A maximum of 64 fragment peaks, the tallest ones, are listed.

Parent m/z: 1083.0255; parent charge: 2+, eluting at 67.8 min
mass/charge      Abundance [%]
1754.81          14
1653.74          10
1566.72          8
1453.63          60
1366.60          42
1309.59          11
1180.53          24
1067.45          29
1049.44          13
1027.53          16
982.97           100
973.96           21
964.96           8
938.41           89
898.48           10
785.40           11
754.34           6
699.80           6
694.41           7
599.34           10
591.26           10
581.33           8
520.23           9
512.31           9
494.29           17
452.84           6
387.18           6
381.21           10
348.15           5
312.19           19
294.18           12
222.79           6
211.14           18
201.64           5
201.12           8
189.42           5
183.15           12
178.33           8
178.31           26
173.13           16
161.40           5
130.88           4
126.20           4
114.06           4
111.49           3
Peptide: TVPLTSLSGEIEPSYADEEK (confidence 0.99)
Modified residues: none
Mass error: -2.7 ppm
Share of listed intensity explained: 80%
Bonds covered: 13 of 19
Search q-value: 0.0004
Measured neutral mass: 2164.036 Da
Peak assignments: a2 = 173.13, int(PL-CO) = 183.15, b2 = 201.12, int(PL) = 211.14, int(PLT-H2O) = 294.18, int(PLT) = 312.19, y3-H2O = 387.18, b5-H2O = 494.29, b5 = 512.31, y4 = 520.23, b6-H2O = 581.33, y5 = 591.26, b6 = 599.34, b7-H2O = 694.41, y6 = 754.34, y8 = 938.41, y18-H2O^2 = 973.96, y18^2 = 982.97, y9-H2O = 1049.44, y9 = 1067.45, y10 = 1180.53, y11 = 1309.59, y12 = 1366.60, y13 = 1453.63, y14 = 1566.72, y15 = 1653.74, y16 = 1754.81

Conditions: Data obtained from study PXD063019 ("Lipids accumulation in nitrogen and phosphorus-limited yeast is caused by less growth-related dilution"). The study's record names Yarrowia lipolytica and Rhodotorula toruloides. Recorded for this sample: strain: IFO0880; material: cells; method: label-free data-dependent acquisition, Orbitrap Fusion Lumos. Peptides were generated by digestion with trypsin. Spectra were acquired by HCD fragmentation.